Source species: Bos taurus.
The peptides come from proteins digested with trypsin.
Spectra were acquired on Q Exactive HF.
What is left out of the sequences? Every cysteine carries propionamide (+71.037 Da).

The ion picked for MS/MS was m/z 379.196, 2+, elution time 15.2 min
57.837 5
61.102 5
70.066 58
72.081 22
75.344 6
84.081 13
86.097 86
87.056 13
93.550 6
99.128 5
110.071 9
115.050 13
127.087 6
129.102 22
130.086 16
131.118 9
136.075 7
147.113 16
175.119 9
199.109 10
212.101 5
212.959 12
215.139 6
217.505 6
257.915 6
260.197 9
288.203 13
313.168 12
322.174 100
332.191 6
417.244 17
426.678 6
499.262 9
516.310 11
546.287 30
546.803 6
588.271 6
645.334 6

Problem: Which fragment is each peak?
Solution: y(1) +R 175.119 | y(2) +I 288.203 | y(3) +E 417.244 | y(4) +E 546.287 | y(5) 2+ +P 322.174 | b(2) +GG 115.050 | b(3) +P 212.101 | y(5)-H2O 2+ 313.168 | a(2) 87.056 | imm(P) 70.066 | imm(L/I) 86.097

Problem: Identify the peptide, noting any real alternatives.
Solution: GGPEEIR [0.90]

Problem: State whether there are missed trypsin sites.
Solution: Count: 0.

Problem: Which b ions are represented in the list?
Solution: b2 and b3.